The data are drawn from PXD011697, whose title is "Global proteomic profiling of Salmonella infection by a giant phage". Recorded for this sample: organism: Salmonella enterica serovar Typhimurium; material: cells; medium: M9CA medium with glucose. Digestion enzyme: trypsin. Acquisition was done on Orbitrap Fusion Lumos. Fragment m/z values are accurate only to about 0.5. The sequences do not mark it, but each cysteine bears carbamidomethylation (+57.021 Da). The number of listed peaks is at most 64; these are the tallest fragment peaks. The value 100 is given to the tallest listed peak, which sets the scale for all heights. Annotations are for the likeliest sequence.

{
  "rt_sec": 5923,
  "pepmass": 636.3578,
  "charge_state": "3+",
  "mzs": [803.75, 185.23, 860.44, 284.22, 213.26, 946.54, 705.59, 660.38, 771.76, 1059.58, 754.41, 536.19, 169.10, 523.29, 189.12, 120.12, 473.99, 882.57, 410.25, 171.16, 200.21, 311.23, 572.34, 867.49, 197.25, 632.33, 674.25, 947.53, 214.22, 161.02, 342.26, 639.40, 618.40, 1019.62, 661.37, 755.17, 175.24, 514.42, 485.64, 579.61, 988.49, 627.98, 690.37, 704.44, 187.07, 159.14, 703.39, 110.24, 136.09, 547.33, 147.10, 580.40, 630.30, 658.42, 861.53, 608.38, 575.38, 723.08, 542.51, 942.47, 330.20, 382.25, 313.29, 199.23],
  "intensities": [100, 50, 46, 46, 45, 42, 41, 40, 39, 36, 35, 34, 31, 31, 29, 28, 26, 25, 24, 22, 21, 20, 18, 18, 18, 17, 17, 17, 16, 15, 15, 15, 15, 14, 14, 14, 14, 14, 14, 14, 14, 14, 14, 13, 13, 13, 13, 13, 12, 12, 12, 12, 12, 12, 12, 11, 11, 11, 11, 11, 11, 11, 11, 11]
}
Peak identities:
- 803.75: y14 2+
- 860.44: y15 2+
- 284.22: b3-H2O
- 946.54: y8
- 705.59: y12 2+
- 536.19: y14 3+
- 189.12: b2
- 473.99: y8 2+
- 171.16: b2-H2O
- 947.53: y8 isotope
- 161.02: a2
- 175.24: y1
- 579.61: b11 2+
- 110.24: immonium H
- 542.51: y9 2+
Candidate sequences:
1. TSLPVNVLHPVLM(ox)AMLR (60%)
2. TSLPVNVLHPVLMAM(ox)LR (35%)
Positional isomers that this scan does not fully resolve.